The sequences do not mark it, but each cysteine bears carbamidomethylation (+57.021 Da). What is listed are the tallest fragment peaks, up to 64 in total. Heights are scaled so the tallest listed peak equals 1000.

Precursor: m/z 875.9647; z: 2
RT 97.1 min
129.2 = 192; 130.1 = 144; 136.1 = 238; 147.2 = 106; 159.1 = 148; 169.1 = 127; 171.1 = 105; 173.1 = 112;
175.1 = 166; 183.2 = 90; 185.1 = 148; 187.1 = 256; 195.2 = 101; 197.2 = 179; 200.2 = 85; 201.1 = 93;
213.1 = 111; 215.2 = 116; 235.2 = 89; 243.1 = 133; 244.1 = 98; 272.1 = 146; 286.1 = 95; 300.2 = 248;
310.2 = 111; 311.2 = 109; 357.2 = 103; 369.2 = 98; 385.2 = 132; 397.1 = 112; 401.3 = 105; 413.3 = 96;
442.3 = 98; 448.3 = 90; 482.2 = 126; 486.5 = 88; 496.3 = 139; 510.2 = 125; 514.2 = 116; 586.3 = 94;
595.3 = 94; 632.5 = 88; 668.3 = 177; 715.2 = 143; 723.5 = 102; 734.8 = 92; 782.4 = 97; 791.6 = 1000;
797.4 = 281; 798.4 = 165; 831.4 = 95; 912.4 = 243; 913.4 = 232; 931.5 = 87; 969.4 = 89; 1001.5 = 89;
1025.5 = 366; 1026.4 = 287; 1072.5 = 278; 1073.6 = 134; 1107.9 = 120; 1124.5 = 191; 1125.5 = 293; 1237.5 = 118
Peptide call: ITLGELVIDEGTYTAR, 99%
PTMs: none; Chemical formula: C77H127N19O27; Monoisotopic mass: 1749.9149 Da; Error: -0.0 ppm; Intensity explained: 38%; Cleavages seen: 10 of 15; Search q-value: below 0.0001; Residues the ladder does not order: I1-T2, L3-G4, G11-T12, Y13-A15
Fragment ions:
y9	1025.5
y9 iso1	1026.4
y7	797.4
a2	187.1
a3	300.2
y8	912.4
imm(Y)	136.1
y10	1124.5
b2-H2O	197.2
y6	668.3
y1	175.1
y7 iso1	798.4
b5-H2O	496.3
b4	385.2
y4	510.2
y11	1237.5
b2	215.2
b5	514.2
b3-H2O	310.2
a4	357.2

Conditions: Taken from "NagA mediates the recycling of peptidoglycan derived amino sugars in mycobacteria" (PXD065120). This sample is of Mycolicibacterium smegmatis origin. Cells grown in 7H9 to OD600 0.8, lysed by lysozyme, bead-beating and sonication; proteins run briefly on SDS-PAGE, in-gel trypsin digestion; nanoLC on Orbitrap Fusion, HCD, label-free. The sample: material: whole cells; medium: Middlebrook 7H9; time: mid-exponential phase (OD600 0.8); genotype: nagA deletion mutant. Digested with trypsin. The mass spectrometer was Orbitrap Fusion. Fragment tolerance: 0.5 m/z.